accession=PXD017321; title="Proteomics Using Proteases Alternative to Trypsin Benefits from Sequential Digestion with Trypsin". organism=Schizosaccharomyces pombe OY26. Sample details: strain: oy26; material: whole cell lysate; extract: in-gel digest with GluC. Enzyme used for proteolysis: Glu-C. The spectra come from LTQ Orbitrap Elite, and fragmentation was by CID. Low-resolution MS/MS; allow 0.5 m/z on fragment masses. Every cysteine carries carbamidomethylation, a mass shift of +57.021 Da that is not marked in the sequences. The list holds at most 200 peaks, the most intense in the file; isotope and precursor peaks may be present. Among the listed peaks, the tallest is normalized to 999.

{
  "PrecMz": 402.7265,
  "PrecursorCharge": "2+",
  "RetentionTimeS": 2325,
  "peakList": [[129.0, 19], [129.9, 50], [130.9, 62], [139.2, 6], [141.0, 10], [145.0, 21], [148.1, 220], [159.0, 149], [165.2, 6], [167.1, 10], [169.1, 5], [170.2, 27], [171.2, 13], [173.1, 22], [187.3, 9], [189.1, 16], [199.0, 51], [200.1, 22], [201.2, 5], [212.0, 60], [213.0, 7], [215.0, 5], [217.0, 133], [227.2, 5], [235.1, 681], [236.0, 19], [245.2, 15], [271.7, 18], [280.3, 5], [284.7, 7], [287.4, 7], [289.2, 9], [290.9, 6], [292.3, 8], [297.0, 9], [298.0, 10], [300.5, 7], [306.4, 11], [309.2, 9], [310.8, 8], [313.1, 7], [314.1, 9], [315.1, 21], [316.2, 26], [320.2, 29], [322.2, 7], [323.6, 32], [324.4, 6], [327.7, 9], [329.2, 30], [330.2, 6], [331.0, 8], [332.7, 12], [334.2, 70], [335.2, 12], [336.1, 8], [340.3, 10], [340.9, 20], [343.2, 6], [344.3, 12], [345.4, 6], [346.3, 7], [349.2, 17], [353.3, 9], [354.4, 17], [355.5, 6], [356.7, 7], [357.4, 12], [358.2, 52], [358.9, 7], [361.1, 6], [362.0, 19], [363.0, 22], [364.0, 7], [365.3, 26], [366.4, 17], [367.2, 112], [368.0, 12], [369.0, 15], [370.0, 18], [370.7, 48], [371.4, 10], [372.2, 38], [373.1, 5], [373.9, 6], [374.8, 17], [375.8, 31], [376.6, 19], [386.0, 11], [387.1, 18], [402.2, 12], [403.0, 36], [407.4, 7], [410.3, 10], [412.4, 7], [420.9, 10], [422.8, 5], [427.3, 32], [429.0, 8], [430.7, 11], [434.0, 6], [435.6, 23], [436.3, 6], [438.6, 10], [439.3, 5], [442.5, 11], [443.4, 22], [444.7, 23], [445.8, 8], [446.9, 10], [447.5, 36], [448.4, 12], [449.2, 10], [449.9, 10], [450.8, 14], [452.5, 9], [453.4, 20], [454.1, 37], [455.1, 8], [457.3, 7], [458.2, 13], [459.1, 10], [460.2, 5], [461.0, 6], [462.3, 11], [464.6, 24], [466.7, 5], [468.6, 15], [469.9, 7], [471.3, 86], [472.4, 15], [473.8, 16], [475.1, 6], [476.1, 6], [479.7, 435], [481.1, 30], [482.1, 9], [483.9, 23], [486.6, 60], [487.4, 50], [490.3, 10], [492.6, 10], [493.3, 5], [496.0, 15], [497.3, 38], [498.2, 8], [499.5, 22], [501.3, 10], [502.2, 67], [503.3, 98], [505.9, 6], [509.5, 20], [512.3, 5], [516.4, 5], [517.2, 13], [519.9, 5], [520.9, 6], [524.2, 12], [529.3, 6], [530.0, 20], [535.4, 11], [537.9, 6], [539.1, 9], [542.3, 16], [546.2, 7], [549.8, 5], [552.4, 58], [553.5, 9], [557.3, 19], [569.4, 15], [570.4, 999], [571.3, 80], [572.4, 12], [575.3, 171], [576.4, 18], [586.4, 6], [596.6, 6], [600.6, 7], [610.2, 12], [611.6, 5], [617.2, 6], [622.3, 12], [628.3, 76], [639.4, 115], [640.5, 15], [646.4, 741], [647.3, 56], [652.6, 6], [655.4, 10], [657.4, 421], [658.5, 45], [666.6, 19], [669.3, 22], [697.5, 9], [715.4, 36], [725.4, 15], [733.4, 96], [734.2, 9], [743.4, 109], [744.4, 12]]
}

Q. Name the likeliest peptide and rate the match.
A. ASAKIVSE
Match confidence: very high

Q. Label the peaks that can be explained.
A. 148.1 y1, 159.0 b2, 212.0 b3-H2O, 217.0 y2-H2O, 235.1 y2, 316.2 y3-H2O, 334.2 y3, 358.2 b4, 367.2 y7^2, 453.4 b5-H2O, 471.3 b5, 472.4 b5 13C, 552.4 b6-H2O, 553.5 b6-H2O 13C, 570.4 b6, 571.3 b6 13C, 575.3 y5, 576.4 y5 13C, 628.3 y6-H2O, 639.4 b7-H2O, 640.5 b7-H2O 13C, 646.4 y6, 647.3 y6 13C, 657.4 b7, 658.5 b7 13C, 715.4 y7-H2O, 733.4 y7

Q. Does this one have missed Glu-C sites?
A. No missed sites.